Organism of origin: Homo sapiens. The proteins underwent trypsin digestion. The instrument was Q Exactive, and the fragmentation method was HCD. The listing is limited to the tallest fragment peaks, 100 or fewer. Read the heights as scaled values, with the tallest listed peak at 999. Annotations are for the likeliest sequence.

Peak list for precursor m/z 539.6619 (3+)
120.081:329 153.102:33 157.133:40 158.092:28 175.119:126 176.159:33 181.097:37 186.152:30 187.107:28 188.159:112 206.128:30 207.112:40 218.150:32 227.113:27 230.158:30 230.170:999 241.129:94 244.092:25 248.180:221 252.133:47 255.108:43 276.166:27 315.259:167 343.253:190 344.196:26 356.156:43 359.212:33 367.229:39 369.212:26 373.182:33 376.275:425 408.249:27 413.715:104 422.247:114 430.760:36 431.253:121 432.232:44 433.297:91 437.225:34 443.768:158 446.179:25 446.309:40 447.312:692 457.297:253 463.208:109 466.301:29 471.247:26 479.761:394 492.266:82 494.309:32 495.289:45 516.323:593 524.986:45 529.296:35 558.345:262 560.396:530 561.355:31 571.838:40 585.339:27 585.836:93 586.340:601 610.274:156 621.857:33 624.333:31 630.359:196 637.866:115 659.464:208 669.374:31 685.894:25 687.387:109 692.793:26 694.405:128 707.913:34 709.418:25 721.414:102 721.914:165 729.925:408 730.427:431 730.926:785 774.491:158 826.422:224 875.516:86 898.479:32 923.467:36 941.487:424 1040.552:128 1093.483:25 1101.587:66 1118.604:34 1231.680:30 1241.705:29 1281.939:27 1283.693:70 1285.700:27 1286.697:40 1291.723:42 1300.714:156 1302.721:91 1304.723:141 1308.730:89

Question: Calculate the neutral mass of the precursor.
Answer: The m/z less the proton mass (1.00728), all multiplied by 3, is 1615.964 Da.

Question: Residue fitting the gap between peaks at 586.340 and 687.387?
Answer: The gap is 101.047, which matches threonine (T), residue mass 101.048.

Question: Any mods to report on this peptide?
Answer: Yes. To be listed: a TMT 6/10/11-plex tag on the N-terminus and a TMT 6/10/11-plex tag on K10.

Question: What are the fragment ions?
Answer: 376.275 = y1 | 447.312 = y2 | 560.396 = y3 | 659.464 = y4 | 774.491 = y5 | 516.323 = y7(2+) | 637.866 = y9(2+) | 343.253 = b1 | 457.297 = b2 | 586.340 = b3 | 687.387 = b4 | 422.247 = b5(2+) | 479.761 = b6(2+) | 529.296 = b7(2+) | 585.836 = b8(2+) | 1241.705 = b9 | 571.838 = y8-H2O(2+) | 669.374 = b4-H2O | 941.487 = b6-NH3 | 471.247 = b6-NH3(2+) | 1040.552 = b7-NH3 | 315.259 = a1 | 558.345 = a3 | 244.092 = internal-NE | 373.182 = internal-TRD | 230.170 = intact tag

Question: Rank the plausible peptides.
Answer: (+229.16)-INETRDVLAK(+229.16)
Conf.: firm, 99%
Next best: none found

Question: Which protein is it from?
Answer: Coagulation factor XIII A chain (F13A1, P00488), residues 613 to 622.

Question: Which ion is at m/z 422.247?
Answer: The ion observed at m/z 422.247 is b5(2+). It represents the first 5 residues (INETR), charge 2+.